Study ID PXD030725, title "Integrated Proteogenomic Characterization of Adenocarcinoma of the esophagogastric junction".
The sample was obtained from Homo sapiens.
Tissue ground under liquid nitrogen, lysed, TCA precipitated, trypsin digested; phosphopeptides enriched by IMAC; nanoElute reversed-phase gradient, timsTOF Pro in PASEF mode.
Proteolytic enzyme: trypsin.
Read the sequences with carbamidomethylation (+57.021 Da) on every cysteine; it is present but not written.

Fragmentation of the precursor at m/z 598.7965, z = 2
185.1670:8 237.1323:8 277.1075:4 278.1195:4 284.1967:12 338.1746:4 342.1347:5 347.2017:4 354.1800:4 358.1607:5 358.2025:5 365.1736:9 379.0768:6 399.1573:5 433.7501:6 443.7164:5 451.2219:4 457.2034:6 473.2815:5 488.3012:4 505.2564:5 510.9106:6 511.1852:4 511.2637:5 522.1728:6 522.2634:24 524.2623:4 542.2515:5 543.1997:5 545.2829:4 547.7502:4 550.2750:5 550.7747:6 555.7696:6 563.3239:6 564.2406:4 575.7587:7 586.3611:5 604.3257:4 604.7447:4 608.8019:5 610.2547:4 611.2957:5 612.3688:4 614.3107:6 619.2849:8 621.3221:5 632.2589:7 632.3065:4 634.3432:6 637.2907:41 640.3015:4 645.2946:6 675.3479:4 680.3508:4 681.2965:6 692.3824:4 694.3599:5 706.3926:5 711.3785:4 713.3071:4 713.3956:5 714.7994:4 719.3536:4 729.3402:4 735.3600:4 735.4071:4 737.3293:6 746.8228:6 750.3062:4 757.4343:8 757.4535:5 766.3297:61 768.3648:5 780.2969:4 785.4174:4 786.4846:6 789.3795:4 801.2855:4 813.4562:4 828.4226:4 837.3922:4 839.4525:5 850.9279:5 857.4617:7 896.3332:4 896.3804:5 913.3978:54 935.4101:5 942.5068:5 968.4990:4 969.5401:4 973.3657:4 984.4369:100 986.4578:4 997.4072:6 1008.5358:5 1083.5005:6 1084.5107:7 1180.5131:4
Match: IVAFEN(+0.98)AFER
Assignment confidence: firm, 99%
Formula: C55H81N13O17
Monoisotopic mass: 1195.5873 Da
Error: -7.4 ppm
Intensity explained: 45%
Backbone bonds with an ion: 7 of 9
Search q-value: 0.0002
Source protein: General vesicular transport factor p115 (USO1, O60763)
Location: 203-212
Measured neutral mass: 1195.578 Da
Stretches of unproven order: F8-R10
Interpreted peaks:
- 984.4369: y8
- 766.3297: y6
- 913.3978: y7
- 637.2907: y5
- 522.2634: y4
- 284.1967: b3
- 619.2849: y5-H2O
- 185.1670: a2
- 1084.5107: y9 isotope
- 457.2034: y7²⁺
- 1083.5005: y9
- 896.3804: y7-NH3
- 542.2515: y9²⁺
- 451.2219: y3
- 729.3402: b7-NH3